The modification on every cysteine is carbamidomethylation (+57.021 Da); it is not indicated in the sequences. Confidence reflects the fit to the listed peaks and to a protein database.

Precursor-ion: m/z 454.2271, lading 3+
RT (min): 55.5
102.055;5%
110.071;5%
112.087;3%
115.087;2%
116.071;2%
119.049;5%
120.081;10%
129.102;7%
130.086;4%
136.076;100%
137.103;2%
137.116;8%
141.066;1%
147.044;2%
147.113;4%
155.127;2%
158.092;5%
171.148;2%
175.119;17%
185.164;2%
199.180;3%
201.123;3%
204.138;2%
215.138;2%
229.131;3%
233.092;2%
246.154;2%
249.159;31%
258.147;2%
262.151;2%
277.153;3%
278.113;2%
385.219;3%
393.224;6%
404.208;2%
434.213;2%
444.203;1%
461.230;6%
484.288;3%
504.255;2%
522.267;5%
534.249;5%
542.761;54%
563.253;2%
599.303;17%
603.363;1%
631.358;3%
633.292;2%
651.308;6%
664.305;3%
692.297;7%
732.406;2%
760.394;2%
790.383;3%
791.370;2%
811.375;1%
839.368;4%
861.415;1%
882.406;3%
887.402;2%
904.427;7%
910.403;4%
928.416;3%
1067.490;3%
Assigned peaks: y1 175.119 | y2 246.154 | y3 393.224 | y4 522.267 | y5 651.308 | y6++ 404.208 | y7++ 461.230 | y8++ 542.761 | y9++ 599.303 | b2 277.153 | y1-NH3 158.092 | y2-NH3 229.131 | y4-H2O 504.255 | y5-H2O 633.292 | y6-NH3 790.383 | y7-NH3 904.427 | y8-NH3 1067.490 | y8-NH3++ 534.249 | a2 249.159 | YN internal 278.113 | YNR internal 434.213 | YNRE internal 563.253 | imm. E 102.055 | imm. R-NH3 112.087 | imm. F 120.081 | imm. Y 136.076
Sequence: YIYNREEFAR (prob. 0.99)
Formula: C62H89N17O18 | Explained intensity: 73% | Cleavages seen: 9 of 9 | Protein match: HLA class II histocompatibility antigen, DP beta 1 chain (HLA-DPB1, P04440) | Location: 57-66 | Taxon: Homo sapiens | Measured neutral mass: 1359.659 Da | Residues the ladder does not order: none

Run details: This one is from Homo sapiens. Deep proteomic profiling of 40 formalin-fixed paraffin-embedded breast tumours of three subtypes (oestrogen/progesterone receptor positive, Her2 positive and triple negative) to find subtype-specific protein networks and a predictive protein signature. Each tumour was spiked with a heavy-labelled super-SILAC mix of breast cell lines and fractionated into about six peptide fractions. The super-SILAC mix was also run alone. The sample: material: breast tumour tissue (FFPE) spiked with super-SILAC mix. The protease here was trypsin. Acquired with HCD fragmentation.